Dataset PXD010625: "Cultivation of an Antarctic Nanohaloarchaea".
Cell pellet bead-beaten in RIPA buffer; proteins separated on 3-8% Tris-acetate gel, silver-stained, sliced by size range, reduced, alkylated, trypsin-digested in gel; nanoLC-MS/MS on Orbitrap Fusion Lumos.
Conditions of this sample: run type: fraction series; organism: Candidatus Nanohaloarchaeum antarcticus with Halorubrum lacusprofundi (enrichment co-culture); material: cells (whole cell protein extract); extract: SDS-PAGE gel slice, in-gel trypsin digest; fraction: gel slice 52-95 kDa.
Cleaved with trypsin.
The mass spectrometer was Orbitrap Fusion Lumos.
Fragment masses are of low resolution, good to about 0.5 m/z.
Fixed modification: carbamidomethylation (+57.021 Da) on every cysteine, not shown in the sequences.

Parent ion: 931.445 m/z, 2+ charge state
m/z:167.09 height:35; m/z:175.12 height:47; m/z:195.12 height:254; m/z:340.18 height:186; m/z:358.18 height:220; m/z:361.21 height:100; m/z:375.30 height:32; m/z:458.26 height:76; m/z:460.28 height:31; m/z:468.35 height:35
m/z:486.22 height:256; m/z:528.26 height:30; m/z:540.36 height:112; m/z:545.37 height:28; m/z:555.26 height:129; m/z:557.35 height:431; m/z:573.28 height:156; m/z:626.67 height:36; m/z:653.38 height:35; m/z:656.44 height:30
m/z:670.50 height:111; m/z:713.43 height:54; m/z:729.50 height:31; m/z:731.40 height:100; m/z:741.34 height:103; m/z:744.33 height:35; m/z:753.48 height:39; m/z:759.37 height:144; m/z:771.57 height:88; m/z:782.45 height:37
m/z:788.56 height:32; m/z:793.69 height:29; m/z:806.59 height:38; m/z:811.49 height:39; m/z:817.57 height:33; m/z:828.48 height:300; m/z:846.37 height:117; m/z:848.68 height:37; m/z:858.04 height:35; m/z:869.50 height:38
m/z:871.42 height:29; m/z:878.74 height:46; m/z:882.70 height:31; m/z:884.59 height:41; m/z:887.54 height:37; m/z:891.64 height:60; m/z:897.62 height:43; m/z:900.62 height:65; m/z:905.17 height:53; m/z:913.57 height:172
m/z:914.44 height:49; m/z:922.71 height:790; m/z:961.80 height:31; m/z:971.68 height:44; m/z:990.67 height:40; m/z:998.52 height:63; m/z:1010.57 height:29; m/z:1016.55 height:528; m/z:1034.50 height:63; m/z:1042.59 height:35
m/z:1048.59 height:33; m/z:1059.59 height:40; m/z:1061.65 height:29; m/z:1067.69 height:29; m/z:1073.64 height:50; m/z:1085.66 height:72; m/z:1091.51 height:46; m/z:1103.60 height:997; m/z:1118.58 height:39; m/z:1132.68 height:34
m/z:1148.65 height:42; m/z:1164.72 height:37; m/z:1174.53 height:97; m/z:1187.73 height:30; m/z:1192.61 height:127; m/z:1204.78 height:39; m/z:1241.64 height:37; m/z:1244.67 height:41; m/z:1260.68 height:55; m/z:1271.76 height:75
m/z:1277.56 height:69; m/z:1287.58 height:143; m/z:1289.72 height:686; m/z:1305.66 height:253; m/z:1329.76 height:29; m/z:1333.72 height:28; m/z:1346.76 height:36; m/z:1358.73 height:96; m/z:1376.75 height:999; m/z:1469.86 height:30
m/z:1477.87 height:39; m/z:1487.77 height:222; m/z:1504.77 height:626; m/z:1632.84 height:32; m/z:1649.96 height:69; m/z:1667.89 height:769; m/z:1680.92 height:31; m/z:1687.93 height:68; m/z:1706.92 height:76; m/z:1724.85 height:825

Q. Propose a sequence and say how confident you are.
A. HGYQSWSSTGTLPVGER 0.99

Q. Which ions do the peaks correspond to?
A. a2 (167.09), y1 (175.12), b2 (195.12), b3-H2O (340.18), b3 (358.18), y3 (361.21), a4 (458.26), y4 (460.28), b4-H2O (468.35), b4 (486.22), y5-NH3 (540.36), a5 (545.37), b5-H2O (555.26), y5 (557.35), b5 (573.28), y6 (670.50), a6 (731.40), b6-H2O (741.34), y7-H2O (753.48), b6 (759.37), y7 (771.57), y8-NH3 (811.49), y8 (828.48), b7 (846.37), prec-H2O^2 (922.71), y10-H2O (998.52), y10 (1016.55), b9 (1034.50), y11-H2O (1085.66), b10 (1091.51), y11 (1103.60), b11-H2O (1174.53), b11 (1192.61), y12-H2O (1271.76), b12-H2O (1287.58), y12 (1289.72), b12 (1305.66), y13-H2O (1358.73), y13 (1376.75), y14-NH3 (1487.77), y14 (1504.77), y15 (1667.89), b16 (1687.93), y16-H2O (1706.92), y16 (1724.85)